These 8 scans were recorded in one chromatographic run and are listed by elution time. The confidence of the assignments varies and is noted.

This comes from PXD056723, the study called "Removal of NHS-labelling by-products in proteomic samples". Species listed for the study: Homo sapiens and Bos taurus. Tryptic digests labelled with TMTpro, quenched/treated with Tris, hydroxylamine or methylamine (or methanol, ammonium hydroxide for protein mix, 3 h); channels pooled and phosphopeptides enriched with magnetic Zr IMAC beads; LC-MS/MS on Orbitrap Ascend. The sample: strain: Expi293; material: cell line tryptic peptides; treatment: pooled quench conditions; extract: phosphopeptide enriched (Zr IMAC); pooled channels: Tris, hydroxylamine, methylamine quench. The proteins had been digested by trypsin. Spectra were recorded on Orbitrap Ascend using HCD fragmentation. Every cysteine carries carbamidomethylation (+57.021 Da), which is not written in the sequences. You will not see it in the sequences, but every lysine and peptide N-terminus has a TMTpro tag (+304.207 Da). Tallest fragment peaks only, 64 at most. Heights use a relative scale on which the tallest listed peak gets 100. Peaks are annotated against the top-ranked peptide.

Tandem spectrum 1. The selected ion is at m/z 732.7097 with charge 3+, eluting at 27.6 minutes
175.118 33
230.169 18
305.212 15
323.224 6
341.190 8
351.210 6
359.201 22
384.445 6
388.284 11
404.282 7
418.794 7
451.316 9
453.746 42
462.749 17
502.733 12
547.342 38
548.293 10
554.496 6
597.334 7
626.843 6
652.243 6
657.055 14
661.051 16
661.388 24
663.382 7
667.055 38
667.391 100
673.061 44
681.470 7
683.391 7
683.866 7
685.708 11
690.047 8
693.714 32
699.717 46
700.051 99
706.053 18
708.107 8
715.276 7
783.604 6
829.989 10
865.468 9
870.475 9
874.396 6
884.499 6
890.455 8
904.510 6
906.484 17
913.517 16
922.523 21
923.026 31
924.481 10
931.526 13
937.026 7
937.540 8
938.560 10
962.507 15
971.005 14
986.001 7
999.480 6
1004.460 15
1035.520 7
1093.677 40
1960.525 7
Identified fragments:
ion	m/z
y1 +R	175.118
y3 +PS	359.201
y8	1004.460
y8(2+)	502.733
b1 +V	404.282
b2(2+) +K	418.794
y3-18	341.190
y8-98	906.484
y8-98(2+)	453.746
b5-98	1093.677
b5-98(2+)	547.342
parent-98(3+)	699.717
internal PPR	351.210
whole tag	305.212
parent-98(3+) 13C	700.051
Peptide: VKSST[Phospho]PPRQS[Phospho]PSR isolated at M+1 (confidence 55%) / VKSST[Phospho]PPRQSPS[Phospho]R isolated at M+1 (confidence 5%) / other (confidence 40%)
Localization is not certain.

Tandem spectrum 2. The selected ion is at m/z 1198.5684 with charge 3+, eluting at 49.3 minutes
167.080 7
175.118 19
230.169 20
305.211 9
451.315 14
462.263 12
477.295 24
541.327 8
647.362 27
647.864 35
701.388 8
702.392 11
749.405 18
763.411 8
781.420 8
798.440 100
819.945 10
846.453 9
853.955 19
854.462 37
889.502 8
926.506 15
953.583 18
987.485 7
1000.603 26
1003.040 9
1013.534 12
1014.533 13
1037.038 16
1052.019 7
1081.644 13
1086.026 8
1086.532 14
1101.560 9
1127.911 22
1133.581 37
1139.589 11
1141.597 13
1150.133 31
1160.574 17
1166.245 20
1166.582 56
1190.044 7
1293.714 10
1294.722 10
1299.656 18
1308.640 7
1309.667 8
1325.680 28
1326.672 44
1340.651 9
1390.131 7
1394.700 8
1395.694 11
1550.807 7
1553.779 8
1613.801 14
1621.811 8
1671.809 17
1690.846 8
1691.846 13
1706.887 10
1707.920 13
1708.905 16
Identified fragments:
ion	m/z
y1 +R	175.118
y4 +SSL	462.263
y7 +PAA	701.388
y8 +P	798.440
y9 +Q	926.506
y10 +S	1013.534
y11 +Q	1141.597
y13 +PS	1325.680
b3 +TKD	953.583
b3(2+)	477.295
b4 +Q	1081.644
b4(2+)	541.327
b6 +PD	1293.714
b6(2+)	647.362
y8-17	781.420
y13-17	1308.640
y14-98	1394.700
y17-98	1690.846
b11-98	1706.887
b11-98(2+)	853.955
whole tag	305.211
b6(2+) 13C	647.864
y7 13C	702.392
b11-98(2+) 13C	854.462
y10 13C	1014.533
b6 13C	1294.722
y14-98 13C	1395.694
y17-98 13C	1691.846
Peptide: TKDQPDGSSLS[Phospho]PAQS[Phospho]PSQSQPPAASSLR isolated at M+1 (confidence 60%) / TKDQPDGS[Phospho]SLSPAQS[Phospho]PSQSQPPAASSLR isolated at M+1 (confidence 15%) / TKDQPDGSS[Phospho]LSPAQS[Phospho]PSQSQPPAASSLR isolated at M+1 (confidence 15%)
Localization is not certain.
Source protein: Myosin phosphatase Rho-interacting protein (MPRIP, Q6WCQ1)

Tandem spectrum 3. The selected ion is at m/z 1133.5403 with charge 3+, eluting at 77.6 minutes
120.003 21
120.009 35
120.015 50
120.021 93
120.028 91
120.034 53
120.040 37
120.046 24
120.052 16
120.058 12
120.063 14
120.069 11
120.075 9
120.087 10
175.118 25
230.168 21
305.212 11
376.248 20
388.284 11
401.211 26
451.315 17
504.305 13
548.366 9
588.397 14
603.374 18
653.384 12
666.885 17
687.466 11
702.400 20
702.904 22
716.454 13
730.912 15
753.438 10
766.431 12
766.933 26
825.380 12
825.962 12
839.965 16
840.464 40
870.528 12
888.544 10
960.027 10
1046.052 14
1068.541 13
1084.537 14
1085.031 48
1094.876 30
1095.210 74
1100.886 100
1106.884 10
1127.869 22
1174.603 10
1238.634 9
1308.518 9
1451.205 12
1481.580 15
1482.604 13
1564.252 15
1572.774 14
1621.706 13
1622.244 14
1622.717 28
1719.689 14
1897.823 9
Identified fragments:
ion	m/z
y1 +R	175.118
y3 +PE	401.211
y14	1308.518
y19	1719.689
b1 +A	376.248
b2 +Q	504.305
b3 +V	603.374
b4 +L	716.454
b6 +AT	888.544
b10(2+)	666.885
b11(2+) +A	702.400
b12(2+) +G	730.912
b13(2+) +A	766.431
b14(2+) +F	839.965
y9-98	825.380
y19-98	1621.706
b6-18	870.528
whole tag	305.212
b11(2+) 13C	702.904
b13(2+) 13C	766.933
b14(2+) 13C	840.464
y19-98 13C	1622.717
Peptide: AQVLATIHGHAGAFPAAGDAGEGAPGGGSS[Phospho]PER isolated at M+1 (confidence 75%) / AQVLATIHGHAGAFPAAGDAGEGAPGGGS[Phospho]SPER isolated at M+1 (confidence 15%)
Localization is not certain.
Source protein: Proline and serine-rich protein 2 (PROSER2, Q86WR7)

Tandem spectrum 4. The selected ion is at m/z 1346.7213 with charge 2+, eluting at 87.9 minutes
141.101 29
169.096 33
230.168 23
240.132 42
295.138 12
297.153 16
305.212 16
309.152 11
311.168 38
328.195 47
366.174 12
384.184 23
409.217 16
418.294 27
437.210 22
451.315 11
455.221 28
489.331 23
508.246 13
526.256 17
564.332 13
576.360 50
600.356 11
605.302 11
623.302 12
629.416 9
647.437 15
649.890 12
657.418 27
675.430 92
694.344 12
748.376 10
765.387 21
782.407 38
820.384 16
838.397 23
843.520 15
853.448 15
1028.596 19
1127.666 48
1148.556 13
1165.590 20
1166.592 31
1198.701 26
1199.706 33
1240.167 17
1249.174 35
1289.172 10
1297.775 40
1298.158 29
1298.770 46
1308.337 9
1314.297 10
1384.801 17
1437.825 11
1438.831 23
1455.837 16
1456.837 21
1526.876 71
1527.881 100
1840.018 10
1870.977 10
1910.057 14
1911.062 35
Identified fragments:
ion	m/z
b1 +L	418.294
b2 +A	489.331
b3 +S	576.360
b4 +V	675.430
b6 +PA	843.520
b9 +GGA	1028.596
b10 +V	1127.666
b11 +A	1198.701
b12 +V	1297.775
b13 +S	1384.801
b14 +A	1455.837
b15 +A	1526.876
b20	1910.057
y4-18	311.168
y7-18	526.256
y10-18	765.387
y15-18	1148.556
b4-18	657.418
b14-18	1437.825
a4	647.437
internal AAP	240.132
internal AAPG	297.153
internal PGSAA	384.184
internal PAAGSA	455.221
whole tag	305.212
b11 13C	1199.706
b12 13C	1298.770
b14 13C	1456.837
b15 13C	1527.881
Peptide: LASVPAGGAVAVSAAPGSAAPAAGSAPAAA (confidence 90%)

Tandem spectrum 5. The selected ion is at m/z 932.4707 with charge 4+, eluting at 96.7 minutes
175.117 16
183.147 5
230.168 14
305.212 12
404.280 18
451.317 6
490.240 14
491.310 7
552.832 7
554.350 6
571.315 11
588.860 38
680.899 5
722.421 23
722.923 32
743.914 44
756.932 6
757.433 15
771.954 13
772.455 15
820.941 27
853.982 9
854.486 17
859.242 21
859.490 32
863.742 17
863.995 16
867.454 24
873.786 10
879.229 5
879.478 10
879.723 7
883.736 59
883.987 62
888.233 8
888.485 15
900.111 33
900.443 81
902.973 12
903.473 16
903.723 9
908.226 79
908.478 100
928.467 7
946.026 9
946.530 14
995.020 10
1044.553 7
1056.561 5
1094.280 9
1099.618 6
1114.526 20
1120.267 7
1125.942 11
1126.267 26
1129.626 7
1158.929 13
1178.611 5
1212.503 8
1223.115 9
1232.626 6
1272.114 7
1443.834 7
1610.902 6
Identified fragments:
ion	m/z
y1 +R	175.117
y5	571.315
y7(2+) +KT	552.832
y10 +PLE	1443.834
y10(2+)	722.421
y13(2+) +PPS[Phospho]	902.973
y15(2+) +PS	995.020
b1 +V	404.280
b2 +S	491.310
b5(2+) +PSK	554.350
y11-98(2+)	756.932
y13-98(2+)	853.982
y15-98(2+)	946.026
b6-98(2+)	588.860
b8-98(2+)	680.899
b10-98(2+)	820.941
whole tag	305.212
y10(2+) 13C	722.923
y13-98(2+) 13C	854.486
y13(2+) 13C	903.473
y15-98(2+) 13C	946.530
Peptide: VSPSKS[Phospho]PSLS[Phospho]PSPPS[Phospho]PLEKTPLGER (confidence 90%)
Source protein: Microtubule-associated protein 1B (MAP1B, P46821)

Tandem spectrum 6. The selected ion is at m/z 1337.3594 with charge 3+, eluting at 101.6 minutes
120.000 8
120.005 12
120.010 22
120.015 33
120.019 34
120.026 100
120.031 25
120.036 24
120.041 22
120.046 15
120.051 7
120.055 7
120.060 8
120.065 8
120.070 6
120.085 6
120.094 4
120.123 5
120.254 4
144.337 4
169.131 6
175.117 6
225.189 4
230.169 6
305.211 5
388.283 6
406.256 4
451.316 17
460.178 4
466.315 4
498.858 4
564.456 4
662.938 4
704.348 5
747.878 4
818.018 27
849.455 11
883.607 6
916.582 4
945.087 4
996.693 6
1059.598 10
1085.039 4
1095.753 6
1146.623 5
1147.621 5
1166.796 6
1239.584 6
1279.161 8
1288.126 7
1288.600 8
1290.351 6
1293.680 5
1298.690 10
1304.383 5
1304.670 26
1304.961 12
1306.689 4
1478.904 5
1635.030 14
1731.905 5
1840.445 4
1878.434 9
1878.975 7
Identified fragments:
ion	m/z
y1 +K	451.316
y2 +K	883.607
y3 +L	996.693
y3(2+)	498.858
y4 +V	1095.753
y5 +A	1166.796
y7(2+) +SA	662.938
y10 +PVN	1635.030
y10(2+)	818.018
b1 +T	406.256
b5	849.455
b7 +PI	1059.598
b8 +S	1146.623
whole tag	305.211
b8 13C	1147.621
Peptide: TLENSPISS[Phospho]CDTSDTEGPVPVNSAAVLKK isolated at M+1 (confidence 30%) / TLENSPISSCDTS[Phospho]DTEGPVPVNSAAVLKK isolated at M+1 (confidence 25%) / TLENSPISSCDT[Phospho]SDTEGPVPVNSAAVLKK isolated at M+1 (confidence 15%) / TLENSPISSCDTSDT[Phospho]EGPVPVNSAAVLKK isolated at M+1 (confidence 15%)
Localization is not certain.
Source protein: Actin filament-associated protein 1 (AFAP1, Q8N556)

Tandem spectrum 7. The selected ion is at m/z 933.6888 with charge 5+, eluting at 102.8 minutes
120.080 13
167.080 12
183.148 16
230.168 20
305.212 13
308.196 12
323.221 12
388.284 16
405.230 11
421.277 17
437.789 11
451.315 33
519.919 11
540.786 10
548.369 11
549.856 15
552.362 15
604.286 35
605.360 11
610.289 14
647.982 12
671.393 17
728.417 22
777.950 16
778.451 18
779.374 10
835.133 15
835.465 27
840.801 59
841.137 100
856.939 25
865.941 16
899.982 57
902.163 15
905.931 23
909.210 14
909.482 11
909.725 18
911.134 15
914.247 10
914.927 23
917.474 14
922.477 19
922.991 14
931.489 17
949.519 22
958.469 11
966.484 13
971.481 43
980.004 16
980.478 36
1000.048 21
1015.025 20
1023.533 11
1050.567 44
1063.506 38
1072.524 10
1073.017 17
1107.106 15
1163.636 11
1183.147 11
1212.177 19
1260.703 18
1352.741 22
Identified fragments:
ion	m/z
y1 +K	451.315
y2 +T	552.362
y4(2+) +NK	549.856
y6(2+) +QD	671.393
y7(2+) +N	728.417
y8(2+) +V	777.950
y9(2+) +D	835.465
y10(2+) +E	899.982
y11(2+) +V	949.519
y12(2+) +T	1000.048
y13(2+) +T	1050.567
y14(2+) +L	1107.106
y16(2+) +PL	1212.177
y17(2+) +P	1260.703
y17(3+)	840.801
y19(2+) +PS	1352.741
y19(3+)	902.163
b2(2+) +KH	437.789
b8(2+)	779.374
b8(3+)	519.919
b12(2+)	980.478
b14(2+) +PS	1072.524
b11-18(2+)	914.927
b12-98(2+)	931.489
b12-18(2+)	971.481
b14-98(2+)	1023.533
b14-18(2+)	1063.506
internal PPL	308.196
internal PPLL	421.277
internal PSPPLL	605.360
whole tag	305.212
y8(2+) 13C	778.451
y17(3+) 13C	841.137
b14(2+) 13C	1073.017
Peptide: KHSS[Phospho]GEQDTSTLPSPPLLTTVEDVNQDNKTK isolated at M+1 (confidence 55%) / KHS[Phospho]SGEQDTSTLPSPPLLTTVEDVNQDNKTK isolated at M+1 (confidence 35%)
Localization is not certain.
Source protein: Granule associated Rac and RHOG effector protein 1 (GARRE1, O15063)

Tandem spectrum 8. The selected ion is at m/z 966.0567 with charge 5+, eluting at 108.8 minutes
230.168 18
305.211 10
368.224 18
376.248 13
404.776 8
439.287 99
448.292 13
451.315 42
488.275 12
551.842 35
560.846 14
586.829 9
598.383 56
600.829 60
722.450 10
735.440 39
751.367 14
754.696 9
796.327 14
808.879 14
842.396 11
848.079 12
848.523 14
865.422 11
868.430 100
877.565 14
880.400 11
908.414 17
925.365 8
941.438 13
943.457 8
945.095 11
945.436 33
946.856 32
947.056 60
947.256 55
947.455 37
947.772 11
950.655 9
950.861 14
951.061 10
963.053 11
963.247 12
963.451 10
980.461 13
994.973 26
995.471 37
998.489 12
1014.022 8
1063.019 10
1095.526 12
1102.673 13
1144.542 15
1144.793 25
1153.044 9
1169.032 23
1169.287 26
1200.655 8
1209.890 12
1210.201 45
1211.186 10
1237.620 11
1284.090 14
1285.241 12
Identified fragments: none made
Peptide: unassigned